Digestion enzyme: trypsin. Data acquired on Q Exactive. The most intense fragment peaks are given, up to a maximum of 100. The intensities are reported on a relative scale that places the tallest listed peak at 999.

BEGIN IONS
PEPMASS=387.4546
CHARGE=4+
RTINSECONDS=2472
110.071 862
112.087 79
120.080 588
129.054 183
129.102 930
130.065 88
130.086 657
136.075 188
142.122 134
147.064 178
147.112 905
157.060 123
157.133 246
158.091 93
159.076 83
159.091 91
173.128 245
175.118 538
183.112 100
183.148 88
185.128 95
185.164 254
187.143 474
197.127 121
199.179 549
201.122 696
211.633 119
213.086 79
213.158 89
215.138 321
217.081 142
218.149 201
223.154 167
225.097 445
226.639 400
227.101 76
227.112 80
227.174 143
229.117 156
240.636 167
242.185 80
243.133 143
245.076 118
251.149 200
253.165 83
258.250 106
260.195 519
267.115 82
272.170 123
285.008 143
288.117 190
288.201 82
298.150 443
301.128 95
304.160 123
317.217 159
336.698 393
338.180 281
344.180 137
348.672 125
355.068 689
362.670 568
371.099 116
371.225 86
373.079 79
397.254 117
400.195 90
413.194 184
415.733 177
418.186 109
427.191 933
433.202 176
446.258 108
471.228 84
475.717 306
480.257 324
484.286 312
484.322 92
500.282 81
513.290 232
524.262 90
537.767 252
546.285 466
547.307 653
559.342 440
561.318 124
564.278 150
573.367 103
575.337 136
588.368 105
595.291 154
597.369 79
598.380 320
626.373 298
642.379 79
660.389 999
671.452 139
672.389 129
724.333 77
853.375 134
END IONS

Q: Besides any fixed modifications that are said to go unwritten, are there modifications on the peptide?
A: No modifications to list.

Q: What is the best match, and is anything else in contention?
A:
* SRVHDEEPLSHLK	0.99

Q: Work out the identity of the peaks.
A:
147.112	y1
260.195	y2
397.254	y3
484.286	y4
597.369	y5
240.636	b4²⁺
595.291	b5
298.150	b5²⁺
724.333	b6
362.670	b6²⁺
853.375	b7
427.191	b7²⁺
475.717	b8²⁺
129.102	y1-H2O
130.086	y1-NH3
242.185	y2-H2O
227.112	b2-NH3
418.186	b7-H2O²⁺
338.180	int(LSH)
110.071	imm. H
112.087	imm. R-NH3

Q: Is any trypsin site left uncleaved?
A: Count: 1. Location: after R2.

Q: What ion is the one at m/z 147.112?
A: m/z: 147.112 | Ion: y1 | Description: the last residue (K), charge 1+

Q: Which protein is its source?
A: Calumenin a (CALU, A0A671UDV4), residues 26 to 38.

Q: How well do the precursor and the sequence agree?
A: By calculation the m/z is 387.4548, which means an error of -0.4 ppm.